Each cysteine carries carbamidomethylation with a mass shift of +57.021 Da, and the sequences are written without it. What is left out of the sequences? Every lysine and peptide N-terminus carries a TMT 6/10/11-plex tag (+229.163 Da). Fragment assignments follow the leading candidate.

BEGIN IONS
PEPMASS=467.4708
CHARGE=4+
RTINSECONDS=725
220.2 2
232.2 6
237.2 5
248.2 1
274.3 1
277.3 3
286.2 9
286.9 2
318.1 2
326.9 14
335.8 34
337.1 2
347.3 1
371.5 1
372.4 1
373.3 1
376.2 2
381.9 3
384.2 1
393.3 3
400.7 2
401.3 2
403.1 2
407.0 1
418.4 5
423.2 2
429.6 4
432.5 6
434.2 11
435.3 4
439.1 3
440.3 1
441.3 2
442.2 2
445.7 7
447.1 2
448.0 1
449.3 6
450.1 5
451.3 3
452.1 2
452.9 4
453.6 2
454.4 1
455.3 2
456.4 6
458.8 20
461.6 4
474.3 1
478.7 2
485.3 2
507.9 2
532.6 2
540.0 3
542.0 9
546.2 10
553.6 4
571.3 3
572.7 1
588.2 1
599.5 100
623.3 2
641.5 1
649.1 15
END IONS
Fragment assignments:
y2+: 232.2
y5++: 286.2
y6++: 335.8
y4+: 434.2
y4+ iso1: 435.3
b2-H2O+: 455.3
b7++: 542.0
b12+++: 546.2
y5+: 571.3
b8++: 599.5
b9++: 649.1
Hits: {"SRAEMYDDVHSDGR": 0.99}
Modified residues: only the fixed ones; Molecular formula: C73[13C]4H120N23[15N]O28S; Share of listed intensity explained: 56%; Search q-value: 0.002; Protein: SURP and G-patch domain-containing protein 2 (SUGP2, Q8IX01); Precursor neutral mass: 1865.854 Da; Residues whose order the peaks leave open: S1-D7, S11-D12, G13-R14

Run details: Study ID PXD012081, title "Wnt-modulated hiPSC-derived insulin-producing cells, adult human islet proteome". Taxon: Homo sapiens. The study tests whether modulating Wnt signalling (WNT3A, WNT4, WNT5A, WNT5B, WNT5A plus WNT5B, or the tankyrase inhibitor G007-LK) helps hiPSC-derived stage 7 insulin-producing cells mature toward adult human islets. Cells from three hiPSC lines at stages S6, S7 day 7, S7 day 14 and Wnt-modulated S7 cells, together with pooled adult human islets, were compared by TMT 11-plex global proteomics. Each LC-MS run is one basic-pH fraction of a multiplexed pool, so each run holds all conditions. Conditions of this sample: run type: fraction series; material: hiPSC-derived pancreatic endocrine cells and adult pancreatic islets (mixed in TMT pool); extract: basic pH reversed-phase peptide fraction. Cleavage enzyme: trypsin. Tandem mass spectra were obtained on Orbitrap Fusion by means of CID fragmentation. The fragment scans are low resolution (about ±0.5 m/z).